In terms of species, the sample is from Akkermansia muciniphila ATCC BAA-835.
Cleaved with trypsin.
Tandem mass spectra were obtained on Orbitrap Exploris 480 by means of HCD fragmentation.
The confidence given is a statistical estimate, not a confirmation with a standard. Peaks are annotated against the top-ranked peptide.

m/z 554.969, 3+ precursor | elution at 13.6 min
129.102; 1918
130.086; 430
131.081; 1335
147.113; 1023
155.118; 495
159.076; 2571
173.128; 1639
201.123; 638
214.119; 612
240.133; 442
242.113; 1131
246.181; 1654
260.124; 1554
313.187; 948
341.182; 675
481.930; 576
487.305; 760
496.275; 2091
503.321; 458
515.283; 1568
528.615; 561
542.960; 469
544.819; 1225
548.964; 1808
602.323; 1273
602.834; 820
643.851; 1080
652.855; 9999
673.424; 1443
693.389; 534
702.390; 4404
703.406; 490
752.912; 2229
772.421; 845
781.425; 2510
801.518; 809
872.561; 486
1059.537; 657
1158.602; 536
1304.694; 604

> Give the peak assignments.
129.102: y(1)-H2O
130.086: y(1)-NH3
131.081: a(2)
147.113: y(1)
159.076: b(2)
173.128: int. TV-CO
201.123: int. TV
242.113: b(3)-H2O
246.181: y(2)
260.124: b(3)
341.182: b(4)-H2O
487.305: y(9)^2
503.321: y(4)
544.819: y(10)^2
548.964: prec-H2O^3
643.851: y(12)-H2O^2
652.855: y(12)^2
673.424: y(6)
693.389: y(13)-H2O^2
702.390: y(13)^2
752.912: y(14)^2
772.421: y(15)-H2O^2
781.425: y(15)^2
801.518: y(7)
872.561: y(8)
1304.694: y(12)

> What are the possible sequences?
TGTVTDDTAKAVKEVK (prob. 99%)

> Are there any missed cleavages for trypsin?
2, namely after K10 and K13.

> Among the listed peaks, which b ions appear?
b2 and b3.

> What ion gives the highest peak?
m/z 652.855 is identified as y(12)^2, representing the last 12 residues (TDDTAKAVKEVK), charge 2+.